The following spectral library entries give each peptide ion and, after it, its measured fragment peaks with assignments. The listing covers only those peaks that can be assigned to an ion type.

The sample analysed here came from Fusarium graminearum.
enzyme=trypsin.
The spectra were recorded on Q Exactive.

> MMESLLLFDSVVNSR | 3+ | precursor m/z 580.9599
120.081 100 imm F
158.093 5 y1-NH3
159.113 7 int(SV-CO)
175.120 13 y1
187.107 5 int(SV)
201.124 6 int(SL)
227.175 6 int(LL)
235.094 10 a2
245.127 10 y2-NH3
261.091 9 int(ME)
262.152 9 y2
263.102 13 int(FD)
296.199 6 int(SLL-H2O)
314.208 15 int(SLL)
330.112 7 int(MES-H2O)
332.125 10 int(FDS-H2O)
348.123 7 int(MES)
350.134 5 int(FDS)
359.168 9 y3-NH3
376.196 31 y3
392.132 6 b3
458.234 7 y4-NH3
461.150 5 b4-H2O
461.208 11 int(MESL)
475.264 99 y4
479.166 8 b4
564.255 6 a5
574.235 6 b5-H2O
574.337 24 y5
592.246 10 b5
644.342 4 y6-NH3
661.366 77 y6
677.338 4 a6
687.322 6 b6-H2O
705.335 13 b6
758.382 8 y7-H2O
759.374 7 y7-NH3
776.393 67 y7
800.411 5 b7-H2O
818.414 6 b7
905.449 10 y8-H2O
923.455 37 y8
1036.553 10 y9
Certainty: 0.99